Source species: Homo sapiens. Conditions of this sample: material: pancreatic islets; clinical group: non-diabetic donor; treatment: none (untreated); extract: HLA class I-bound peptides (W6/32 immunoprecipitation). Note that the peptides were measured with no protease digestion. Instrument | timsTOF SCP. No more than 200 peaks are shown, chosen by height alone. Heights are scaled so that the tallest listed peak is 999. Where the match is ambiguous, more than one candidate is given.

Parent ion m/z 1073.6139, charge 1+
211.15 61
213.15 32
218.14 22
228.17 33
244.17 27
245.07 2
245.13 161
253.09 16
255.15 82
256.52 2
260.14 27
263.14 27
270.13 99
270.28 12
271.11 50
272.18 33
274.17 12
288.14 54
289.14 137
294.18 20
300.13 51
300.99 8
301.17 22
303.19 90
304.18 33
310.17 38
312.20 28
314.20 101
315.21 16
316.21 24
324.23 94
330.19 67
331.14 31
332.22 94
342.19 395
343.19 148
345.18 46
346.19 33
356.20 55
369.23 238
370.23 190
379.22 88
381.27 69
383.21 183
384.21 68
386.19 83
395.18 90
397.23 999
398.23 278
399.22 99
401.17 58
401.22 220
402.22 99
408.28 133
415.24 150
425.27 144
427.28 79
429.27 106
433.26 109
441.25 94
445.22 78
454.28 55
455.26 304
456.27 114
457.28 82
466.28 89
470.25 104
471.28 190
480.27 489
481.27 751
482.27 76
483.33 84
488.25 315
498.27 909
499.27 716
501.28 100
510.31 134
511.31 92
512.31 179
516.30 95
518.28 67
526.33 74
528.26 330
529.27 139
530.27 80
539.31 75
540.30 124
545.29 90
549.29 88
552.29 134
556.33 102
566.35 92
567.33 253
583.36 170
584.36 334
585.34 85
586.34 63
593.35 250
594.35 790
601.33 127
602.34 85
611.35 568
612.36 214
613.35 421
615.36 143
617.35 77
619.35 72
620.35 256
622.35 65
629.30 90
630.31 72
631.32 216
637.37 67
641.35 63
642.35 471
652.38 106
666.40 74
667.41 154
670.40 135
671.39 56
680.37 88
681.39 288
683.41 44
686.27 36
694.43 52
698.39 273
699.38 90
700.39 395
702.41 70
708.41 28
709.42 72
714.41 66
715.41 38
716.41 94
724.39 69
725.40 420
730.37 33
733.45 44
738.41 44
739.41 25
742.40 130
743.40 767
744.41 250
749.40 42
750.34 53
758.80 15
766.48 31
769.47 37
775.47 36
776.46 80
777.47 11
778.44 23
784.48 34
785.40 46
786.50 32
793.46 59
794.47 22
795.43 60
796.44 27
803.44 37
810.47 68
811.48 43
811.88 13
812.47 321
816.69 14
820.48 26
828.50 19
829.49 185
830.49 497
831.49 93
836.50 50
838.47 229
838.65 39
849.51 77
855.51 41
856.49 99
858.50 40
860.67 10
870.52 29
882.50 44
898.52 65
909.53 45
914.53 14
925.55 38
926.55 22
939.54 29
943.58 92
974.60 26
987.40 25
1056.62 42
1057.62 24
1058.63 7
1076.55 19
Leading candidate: MLPLWTLSL - 0.90
Modifications: none | Calculated mass: 1072.5991 Da | Precursor error: +7.0 ppm | Bonds covered: 6 of 8 | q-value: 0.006 | Source protein: Pancreatic triacylglycerol lipase (PNLIP, P16233) | Protein positions: 1-9 | Protein's organism: Homo sapiens | Neutral mass: 1072.607 Da
Peak assignments: 332.22 y3+, 433.26 y4+, 619.35 y5+, 829.49 y7+, 245.13 b2+, 342.19 b3+, 455.26 b4+, 641.35 b5+, 742.40 b6+, 855.51 b7+, 314.20 y3-H2O+, 415.24 y4-H2O+, 601.33 y5-H2O+, 714.41 y6-H2O+, 724.39 b6-H2O+, 427.28 a4+, 613.35 a5+, 1056.62 p-NH3+, 315.21 y3-H2O+ isotope, 602.34 y5-H2O+ isotope, 715.41 y6-H2O+ isotope, 1057.62 p-NH3+ isotope, 1058.63 p-NH3+ 2nd isotope